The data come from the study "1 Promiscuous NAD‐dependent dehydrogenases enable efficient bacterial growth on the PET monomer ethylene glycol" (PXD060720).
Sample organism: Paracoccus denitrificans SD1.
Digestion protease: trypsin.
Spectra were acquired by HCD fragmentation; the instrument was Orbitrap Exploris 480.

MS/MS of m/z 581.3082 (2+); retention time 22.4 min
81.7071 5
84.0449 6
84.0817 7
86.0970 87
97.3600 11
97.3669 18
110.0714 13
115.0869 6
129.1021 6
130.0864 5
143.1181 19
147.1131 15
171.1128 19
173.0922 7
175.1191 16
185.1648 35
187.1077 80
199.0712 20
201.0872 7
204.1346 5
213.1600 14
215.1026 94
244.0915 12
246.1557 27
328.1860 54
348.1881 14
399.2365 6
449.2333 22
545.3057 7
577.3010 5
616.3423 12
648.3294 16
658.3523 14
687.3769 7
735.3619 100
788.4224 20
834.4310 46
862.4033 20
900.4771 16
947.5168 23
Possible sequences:
- DVLVSAQTGSGK, probability 99%
Mods: none; Formula: C48H84N14O19; Precursor error: -1.6 ppm; Matched intensity: 69%; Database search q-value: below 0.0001; Organism: Paracoccus denitrificans; Measured neutral mass: 1160.602 Da
Ions assigned: 84.0449 is Q-17 immonium; 84.0817 is K-17 immonium; 86.0970 is L/I immonium; 129.1021 is y1-18; 130.0864 is y1-17; 147.1131 is y1; 185.1648 is internal VL-28; 187.1077 is a2; 204.1346 is y2; 213.1600 is internal VL; 215.1026 is b2; 328.1860 is b3; 348.1881 is y4; 449.2333 is y5; 577.3010 is y6; 648.3294 is y7; 735.3619 is y8; 834.4310 is y9; 947.5168 is y10
Another precursor seems to contribute: GDAETAAALDAR, charge 2, m/z 580.78; its peaks: 175.1191 is y1; 244.0915 is b3; 246.1557 is y2; 545.3057 is y5; 616.3423 is y6; 687.3769 is y7; 788.4224 is y8